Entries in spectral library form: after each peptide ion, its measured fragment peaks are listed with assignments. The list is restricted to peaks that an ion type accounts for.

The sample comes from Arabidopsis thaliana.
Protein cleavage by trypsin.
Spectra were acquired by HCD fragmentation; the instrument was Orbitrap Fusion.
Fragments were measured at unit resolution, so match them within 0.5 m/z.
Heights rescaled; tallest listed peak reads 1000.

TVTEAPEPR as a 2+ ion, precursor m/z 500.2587
201.1 -> 297 (b2)
249.7 -> 63 (y4²⁺)
255.2 -> 86 (y2-NH3)
272.2 -> 398 (y2)
302.2 -> 130 (b3)
401.2 -> 35 (y3)
484.3 -> 37 (b5-H2O)
491.3 -> 45 (precursor-H2O²⁺)
569.3 -> 439 (y5)
599.4 -> 60 (b6)
698.4 -> 217 (y6)
699.4 -> 116 (y6 isotope)
799.4 -> 1000 (y7)
800.4 -> 571 (y7 isotope)
Match probability: 0.99